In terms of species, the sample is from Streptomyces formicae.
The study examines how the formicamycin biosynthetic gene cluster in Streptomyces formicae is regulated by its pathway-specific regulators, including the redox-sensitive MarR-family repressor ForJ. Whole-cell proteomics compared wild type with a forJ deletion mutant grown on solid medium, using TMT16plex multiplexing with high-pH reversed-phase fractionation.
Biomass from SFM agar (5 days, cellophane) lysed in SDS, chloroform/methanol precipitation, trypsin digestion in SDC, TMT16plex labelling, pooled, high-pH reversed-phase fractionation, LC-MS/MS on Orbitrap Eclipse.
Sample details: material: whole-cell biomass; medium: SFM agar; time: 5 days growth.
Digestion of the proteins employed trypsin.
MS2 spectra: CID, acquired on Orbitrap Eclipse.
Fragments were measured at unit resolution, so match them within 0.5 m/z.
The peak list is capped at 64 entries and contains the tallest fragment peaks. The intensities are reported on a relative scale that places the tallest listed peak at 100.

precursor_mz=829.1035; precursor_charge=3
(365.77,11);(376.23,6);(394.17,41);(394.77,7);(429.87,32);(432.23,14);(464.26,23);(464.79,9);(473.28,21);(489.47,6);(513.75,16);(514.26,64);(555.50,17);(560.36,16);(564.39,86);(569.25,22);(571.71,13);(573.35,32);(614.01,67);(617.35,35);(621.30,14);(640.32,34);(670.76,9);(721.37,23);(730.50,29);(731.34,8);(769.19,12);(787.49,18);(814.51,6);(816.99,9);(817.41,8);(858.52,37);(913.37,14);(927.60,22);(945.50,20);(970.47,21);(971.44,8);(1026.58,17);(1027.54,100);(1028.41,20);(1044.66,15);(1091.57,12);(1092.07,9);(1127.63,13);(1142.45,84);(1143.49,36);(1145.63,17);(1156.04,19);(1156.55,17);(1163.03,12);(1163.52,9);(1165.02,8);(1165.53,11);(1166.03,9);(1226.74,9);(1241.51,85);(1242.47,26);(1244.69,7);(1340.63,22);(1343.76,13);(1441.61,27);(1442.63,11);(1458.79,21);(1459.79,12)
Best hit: [TMTpro]-ALAGLGASVTVVDGGSGEAHQER
Reliability: 0.99
Could also be: none in contention
Modified residues: a TMTpro tag on the N-terminus
Theoretical neutral mass: 2484.2893 Da
Bond coverage: 21 of 22
Protein match: UDP-N-acetylmuramoylalanine--D-glutamate ligase (murD, A0A291Q6L4)
Location: 32-54
Species: Streptomyces formicae
Order not shown by the fragments: S16-G17
Annotated peaks: b1 = 376.23, b7(2+) = 429.87, y3 = 432.23, b2 = 489.47, y15(3+) or y10(2+) = 514.26, b3 = 560.36, y4 = 569.25, y11(2+) = 571.71, b10(2+) = 573.35, b11-H2O(2+) = 614.01, b4 = 617.35, y12(2+) = 621.30, y5 = 640.32, y13(2+) = 670.76, y14(2+) = 721.37, b5 = 730.50, b5 13C = 731.34, y6 = 769.19, b6 = 787.49, y16(2+) = 814.51, b7 = 858.52, y8 = 913.37, b8-H2O = 927.60, b8 = 945.50, y9 = 970.47, y9 13C = 971.44, b9-H2O = 1026.58, b20(2+) or y10 = 1027.54, b9 = 1044.66, b21(2+) = 1091.57, b10-H2O = 1127.63, y11 = 1142.45, y11 13C = 1143.49, b10 = 1145.63, b22(2+) = 1156.04, b11-H2O = 1226.74, y12 = 1241.51, y12 13C = 1242.47, b11 = 1244.69, y13 = 1340.63, b12 = 1343.76, y14 = 1441.61, y14 13C = 1442.63, b13 = 1458.79, b13 13C = 1459.79